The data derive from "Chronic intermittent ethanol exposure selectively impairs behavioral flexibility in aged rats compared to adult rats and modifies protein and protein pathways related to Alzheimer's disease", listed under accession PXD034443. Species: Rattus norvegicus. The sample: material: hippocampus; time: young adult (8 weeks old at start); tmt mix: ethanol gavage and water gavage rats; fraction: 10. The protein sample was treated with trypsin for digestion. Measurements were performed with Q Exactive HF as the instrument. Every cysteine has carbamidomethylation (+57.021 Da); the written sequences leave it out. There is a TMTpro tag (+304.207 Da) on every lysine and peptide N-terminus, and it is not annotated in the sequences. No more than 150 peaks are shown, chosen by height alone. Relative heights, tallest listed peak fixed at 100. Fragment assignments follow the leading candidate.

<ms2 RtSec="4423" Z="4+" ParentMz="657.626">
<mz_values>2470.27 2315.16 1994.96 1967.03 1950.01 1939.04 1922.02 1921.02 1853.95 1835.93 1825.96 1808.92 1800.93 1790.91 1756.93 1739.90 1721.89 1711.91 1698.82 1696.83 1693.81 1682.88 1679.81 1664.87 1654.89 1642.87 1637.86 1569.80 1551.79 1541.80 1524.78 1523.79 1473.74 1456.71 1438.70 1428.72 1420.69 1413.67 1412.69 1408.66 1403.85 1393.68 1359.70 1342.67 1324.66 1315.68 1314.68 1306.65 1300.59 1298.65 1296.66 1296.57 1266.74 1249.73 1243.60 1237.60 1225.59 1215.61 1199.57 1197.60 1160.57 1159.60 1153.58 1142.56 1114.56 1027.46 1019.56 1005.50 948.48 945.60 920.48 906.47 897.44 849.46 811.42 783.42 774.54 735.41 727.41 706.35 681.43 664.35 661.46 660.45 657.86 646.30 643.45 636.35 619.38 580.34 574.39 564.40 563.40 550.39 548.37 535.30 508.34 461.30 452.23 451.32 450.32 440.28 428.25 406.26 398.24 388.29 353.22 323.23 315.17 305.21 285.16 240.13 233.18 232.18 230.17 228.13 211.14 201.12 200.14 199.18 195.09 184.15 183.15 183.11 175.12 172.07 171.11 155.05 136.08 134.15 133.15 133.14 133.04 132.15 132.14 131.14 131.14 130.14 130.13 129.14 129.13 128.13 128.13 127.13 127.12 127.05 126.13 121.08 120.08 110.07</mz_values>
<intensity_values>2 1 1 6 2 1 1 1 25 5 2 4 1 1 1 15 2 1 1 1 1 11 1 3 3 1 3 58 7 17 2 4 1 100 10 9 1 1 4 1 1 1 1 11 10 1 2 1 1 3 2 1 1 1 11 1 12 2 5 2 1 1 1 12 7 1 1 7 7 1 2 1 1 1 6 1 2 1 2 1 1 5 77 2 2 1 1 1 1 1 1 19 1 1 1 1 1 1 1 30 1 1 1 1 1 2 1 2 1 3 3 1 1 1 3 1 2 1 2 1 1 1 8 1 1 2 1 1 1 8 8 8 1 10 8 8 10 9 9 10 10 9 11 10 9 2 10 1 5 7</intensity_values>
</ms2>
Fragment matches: [(451.32, "y(1)"), (564.40, "y(2)"), (661.46, "y(3)"), (774.54, "y(4)"), (945.60, "y(6)"), (406.26, "b(1)"), (535.30, "b(2)"), (664.35, "b(3)"), (811.42, "b(4)"), (948.48, "b(5)"), (1005.50, "b(6)"), (1142.56, "b(7)"), (1243.60, "b(8)"), (1342.67, "b(9)"), (1456.71, "b(10)"), (1569.80, "b(11)"), (1682.88, "b(12)"), (1739.90, "b(13)"), (1853.95, "b(14)"), (1967.03, "b(15)"), (643.45, "y(3)-H2O"), (1225.59, "b(8)-H2O"), (1324.66, "b(9)-H2O"), (1438.70, "b(10)-H2O"), (1551.79, "b(11)-H2O"), (1664.87, "b(12)-H2O"), (1721.89, "b(13)-H2O"), (1835.93, "b(14)-H2O"), (1950.01, "b(15)-NH3"), (636.35, "a(3)"), (783.42, "a(4)"), (920.48, "a(5)"), (1114.56, "a(7)"), (1215.61, "a(8)"), (1314.68, "a(9)"), (1428.72, "a(10)"), (1541.80, "a(11)"), (1654.89, "a(12)"), (1711.91, "a(13)"), (1825.96, "a(14)"), (1939.04, "a(15)"), (171.11, "int LG"), (172.07, "int GN"), (183.11, "int TV-H2O"), (183.15, "int LP-CO"), (195.09, "int HG"), (200.14, "int NL-CO"), (201.12, "int TV"), (211.14, "int LP"), (228.13, "int NL"), (285.16, "int LGN"), (315.17, "int TVN"), (398.24, "int NLLG"), (428.25, "int TVNL"), (440.28, "int VNLL"), (452.23, "int HTVN"), (110.07, "Imm-H"), (120.08, "Imm-F"), (305.21, "cleaved tag"), (126.13, "reporter"), (127.12, "reporter"), (127.13, "reporter"), (128.13, "reporter"), (128.13, "reporter"), (129.13, "reporter"), (129.14, "reporter"), (130.13, "reporter"), (130.14, "reporter"), (131.14, "reporter"), (131.14, "reporter"), (132.14, "reporter"), (132.15, "reporter"), (133.14, "reporter"), (133.15, "reporter"), (134.15, "reporter"), (121.08, "Imm-F isotope"), (184.15, "int LP-CO isotope"), (1315.68, "a(9) isotope")]
Top hit: TEEFHGHTVNLLGNLPLK - secure, 99%
Modifications: only the fixed ones
Formula: C107[13C]14H193N27[15N]4O33
Share of listed intensity explained: 89%
Bonds covered: 17 of 17
Species: Rattus norvegicus
Residues the ladder does not order: none